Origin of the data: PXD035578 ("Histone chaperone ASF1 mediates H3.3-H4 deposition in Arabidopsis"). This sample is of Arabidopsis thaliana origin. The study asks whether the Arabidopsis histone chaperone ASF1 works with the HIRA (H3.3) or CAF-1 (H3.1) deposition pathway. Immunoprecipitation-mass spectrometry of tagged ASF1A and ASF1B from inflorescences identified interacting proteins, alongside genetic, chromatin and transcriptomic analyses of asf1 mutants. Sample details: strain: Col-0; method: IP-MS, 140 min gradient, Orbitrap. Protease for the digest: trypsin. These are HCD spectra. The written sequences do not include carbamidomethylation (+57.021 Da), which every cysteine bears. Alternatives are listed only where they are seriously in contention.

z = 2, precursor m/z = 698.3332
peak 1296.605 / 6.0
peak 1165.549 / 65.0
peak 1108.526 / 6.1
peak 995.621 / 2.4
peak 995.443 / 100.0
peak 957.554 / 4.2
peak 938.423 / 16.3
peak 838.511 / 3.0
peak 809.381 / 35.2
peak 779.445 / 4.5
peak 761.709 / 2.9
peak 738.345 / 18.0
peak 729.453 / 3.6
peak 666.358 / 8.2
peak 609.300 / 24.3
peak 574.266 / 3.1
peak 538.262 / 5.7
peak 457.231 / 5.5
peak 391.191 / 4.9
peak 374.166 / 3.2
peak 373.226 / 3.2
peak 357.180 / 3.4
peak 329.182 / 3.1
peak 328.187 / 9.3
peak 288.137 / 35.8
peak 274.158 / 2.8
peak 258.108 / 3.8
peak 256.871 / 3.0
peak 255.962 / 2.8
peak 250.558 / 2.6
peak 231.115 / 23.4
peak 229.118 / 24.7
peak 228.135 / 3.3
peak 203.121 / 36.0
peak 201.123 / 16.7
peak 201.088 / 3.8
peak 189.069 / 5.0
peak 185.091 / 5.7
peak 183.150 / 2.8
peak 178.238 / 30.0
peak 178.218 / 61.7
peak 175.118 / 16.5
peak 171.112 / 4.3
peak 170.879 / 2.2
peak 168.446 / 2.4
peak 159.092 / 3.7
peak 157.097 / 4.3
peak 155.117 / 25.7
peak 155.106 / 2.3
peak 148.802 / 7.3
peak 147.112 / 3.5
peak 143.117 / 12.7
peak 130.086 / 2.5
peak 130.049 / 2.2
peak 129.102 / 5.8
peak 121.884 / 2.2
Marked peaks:
m/z 143.117: int(GI-CO)
m/z 171.112: int(GI)
m/z 175.118: y1+
m/z 189.069: int(MG)
m/z 201.088: int(EA)
m/z 203.121: a2+
m/z 228.135: int(GIG)
m/z 231.115: b2+
m/z 258.108: int(GEA)
m/z 288.137: b3+
m/z 357.180: int(GIGE)
m/z 374.166: y3-NH3+
m/z 391.191: y3+
m/z 538.262: y4+
m/z 574.266: y11-H2O++
m/z 609.300: y5+
m/z 738.345: y6+
m/z 809.381: y7+
m/z 938.423: y8+
m/z 995.443: y9+
m/z 1108.526: y10+
m/z 1165.549: y11+
m/z 1296.605: y12+
Best hit: VMGIGEAEAFSER, high, 99%
Chemical formula: C59H94N16O21S
Monoisotopic mass: 1394.6500 Da
Explained intensity: 62%
Cleavages seen: 11 of 12
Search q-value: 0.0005
Observed mass: 1394.652 Da
Peptide ends: one end was not made by the enzyme
Order not shown by the fragments: S11-E12